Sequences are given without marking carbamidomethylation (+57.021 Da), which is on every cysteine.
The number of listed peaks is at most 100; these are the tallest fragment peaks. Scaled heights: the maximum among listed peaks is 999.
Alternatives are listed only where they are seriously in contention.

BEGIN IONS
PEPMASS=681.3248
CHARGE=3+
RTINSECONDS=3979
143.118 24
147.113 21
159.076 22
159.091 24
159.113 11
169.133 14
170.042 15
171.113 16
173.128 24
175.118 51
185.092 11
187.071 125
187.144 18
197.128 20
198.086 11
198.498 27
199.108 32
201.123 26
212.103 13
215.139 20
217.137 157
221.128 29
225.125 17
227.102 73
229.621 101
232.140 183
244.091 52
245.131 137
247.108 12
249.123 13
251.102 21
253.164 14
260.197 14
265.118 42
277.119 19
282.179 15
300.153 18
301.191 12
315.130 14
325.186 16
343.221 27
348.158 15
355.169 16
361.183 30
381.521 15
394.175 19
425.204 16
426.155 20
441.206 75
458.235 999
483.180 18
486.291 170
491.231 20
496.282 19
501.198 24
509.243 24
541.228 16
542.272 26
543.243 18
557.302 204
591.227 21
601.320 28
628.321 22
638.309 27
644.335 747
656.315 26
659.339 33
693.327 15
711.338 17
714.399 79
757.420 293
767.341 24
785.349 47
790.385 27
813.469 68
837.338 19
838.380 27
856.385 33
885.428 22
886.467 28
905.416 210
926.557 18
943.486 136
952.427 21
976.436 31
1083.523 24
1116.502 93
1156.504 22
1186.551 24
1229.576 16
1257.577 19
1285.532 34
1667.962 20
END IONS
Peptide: MLYTFEAGGEGELSVPEGR (confidence 0.99)
Modified residues: none | Bond coverage: 14 of 18 | Source protein: Protein BZZ1 (SMACR_03228, A0A8S8ZU97) | Protein positions: 580-598 | Taxon: Sordaria macrospora | Neutral mass: 2040.953 Da
Fragment ions: 159.076 [int. GE-CO], 169.133 [int. VP-CO], 173.128 [int. LS-CO], 175.118 [y1], 187.071 [int. GE], 197.128 [int. VP], 199.108 [int. PE-CO], 201.123 [int. LS], 217.137 [a2], 221.128 [int. TF-CO], 227.102 [int. PE], 229.621 [y4²⁺], 232.140 [y2], 244.091 [int. GGE], 245.131 [b2], 247.108 [int. YT-H2O], 249.123 [int. TF], 265.118 [int. YT], 277.119 [int. FE], 300.153 [int. GEL], 315.130 [int. EAGG], 361.183 [y3], 441.206 [y4-NH3], 458.235 [y4], 491.231 [b4-H2O], 509.243 [b4], 541.228 [int. YTFE], 557.302 [y5], 638.309 [b5-H2O], 644.335 [y6], 656.315 [b5], 757.420 [y7], 767.341 [b6-H2O], 785.349 [b6], 838.380 [b7-H2O], 856.385 [b7], 886.467 [y8], 943.486 [y9], 952.427 [b9-H2O], 1156.504 [b11], 1186.551 [y12], 1285.532 [b12]

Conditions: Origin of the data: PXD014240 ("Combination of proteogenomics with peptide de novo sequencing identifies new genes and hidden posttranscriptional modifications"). Biological source: Sordaria macrospora. Conditions of this sample: strain: R19027 (wild type); genotype: wild type; genome: PRJNA391581; material: mycelium; time: 7 days; medium: BMM liquid medium; method: trypsin digestion, pH 8. Protein cleavage by trypsin.